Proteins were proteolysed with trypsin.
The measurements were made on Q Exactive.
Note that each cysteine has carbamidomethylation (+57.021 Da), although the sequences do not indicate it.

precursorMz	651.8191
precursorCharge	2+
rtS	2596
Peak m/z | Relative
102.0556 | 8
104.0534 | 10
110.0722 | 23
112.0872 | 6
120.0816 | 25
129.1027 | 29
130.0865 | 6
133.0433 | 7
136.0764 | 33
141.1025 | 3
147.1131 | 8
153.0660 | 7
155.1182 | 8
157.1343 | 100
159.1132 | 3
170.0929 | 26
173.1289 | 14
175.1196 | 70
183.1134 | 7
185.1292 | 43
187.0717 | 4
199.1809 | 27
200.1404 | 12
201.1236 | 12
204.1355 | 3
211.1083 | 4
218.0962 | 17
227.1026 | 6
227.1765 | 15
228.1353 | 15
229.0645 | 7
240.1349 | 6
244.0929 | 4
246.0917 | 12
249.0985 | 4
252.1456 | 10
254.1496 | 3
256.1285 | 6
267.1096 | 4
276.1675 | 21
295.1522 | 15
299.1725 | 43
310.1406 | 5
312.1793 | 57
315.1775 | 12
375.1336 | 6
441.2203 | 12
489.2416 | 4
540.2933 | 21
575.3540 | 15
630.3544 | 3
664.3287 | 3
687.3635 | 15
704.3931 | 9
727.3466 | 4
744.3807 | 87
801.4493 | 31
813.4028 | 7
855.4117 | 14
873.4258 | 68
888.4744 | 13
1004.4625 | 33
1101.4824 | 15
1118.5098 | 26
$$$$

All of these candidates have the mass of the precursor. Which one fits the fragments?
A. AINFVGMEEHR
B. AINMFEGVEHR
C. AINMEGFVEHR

It's C: AINMEGFVEHR. Matched b and y ion counts: 7 for A, 9 for B and 11 for C.

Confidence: 0.99
Interpreted peaks: 102.0556 -> E immonium | 104.0534 -> M immonium | 110.0722 -> H immonium | 112.0872 -> R-NH3 immonium | 120.0816 -> F immonium | 157.1343 -> a2 | 175.1196 -> y1 | 185.1292 -> b2 | 187.0717 -> internal EG | 200.1404 -> internal IN-CO | 218.0962 -> internal NM-CO | 228.1353 -> internal IN | 246.0917 -> internal NM | 249.0985 -> internal EH-H2O | 267.1096 -> internal EH | 295.1522 -> y2-NH3 | 299.1725 -> b3 | 312.1793 -> y2 | 375.1336 -> internal NME | 441.2203 -> y3 | 540.2933 -> y4 | 687.3635 -> y5 | 744.3807 -> y6 | 855.4117 -> y7-H2O | 873.4258 -> y7 | 1004.4625 -> y8 | 1101.4824 -> y9-NH3 | 1118.5098 -> y9